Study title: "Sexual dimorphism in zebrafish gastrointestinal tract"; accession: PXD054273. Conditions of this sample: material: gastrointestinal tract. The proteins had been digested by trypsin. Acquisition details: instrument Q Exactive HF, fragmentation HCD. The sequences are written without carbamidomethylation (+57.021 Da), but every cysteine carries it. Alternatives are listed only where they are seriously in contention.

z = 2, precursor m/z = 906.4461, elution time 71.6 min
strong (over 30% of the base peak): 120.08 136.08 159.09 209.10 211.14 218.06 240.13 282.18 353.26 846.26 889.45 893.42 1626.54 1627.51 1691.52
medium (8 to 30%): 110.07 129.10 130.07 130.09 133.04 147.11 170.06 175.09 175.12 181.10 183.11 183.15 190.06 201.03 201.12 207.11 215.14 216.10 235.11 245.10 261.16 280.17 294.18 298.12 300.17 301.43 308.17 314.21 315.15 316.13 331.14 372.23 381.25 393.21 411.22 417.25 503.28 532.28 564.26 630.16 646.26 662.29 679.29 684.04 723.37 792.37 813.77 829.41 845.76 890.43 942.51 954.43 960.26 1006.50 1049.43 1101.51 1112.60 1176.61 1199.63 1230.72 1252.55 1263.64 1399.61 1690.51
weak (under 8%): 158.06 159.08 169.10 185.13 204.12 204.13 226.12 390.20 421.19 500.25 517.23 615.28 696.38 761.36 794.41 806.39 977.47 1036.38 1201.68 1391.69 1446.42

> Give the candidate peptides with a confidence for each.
{"SFWQSGLITLDQM(+15.99)NR": "90%"}

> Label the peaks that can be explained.
175.12 y1, 564.26 y4, 679.29 y5, 792.37 y6, 893.42 y7, 1006.50 y8, 1176.61 y10, 1263.64 y11, 1391.69 y12, 235.11 b2, 421.19 b3, 806.39 b7, 615.28 y5-CH4SO, 942.51 y8-CH4SO, 1112.60 y10-CH4SO, 207.11 a2, 120.08 immonium F, 159.09 immonium W
Further peaks fit a co-eluting peptide: DCNNSYPGM(+15.99)ITDTMFCAGYLEGGK, 3+, precursor 906.37. Ions: 147.11 y1, 204.13 y2, 261.16 y3, 390.20 y4, 503.28 y5, 723.37 y7, 794.41 y8, 954.43 y9, 1101.51 y10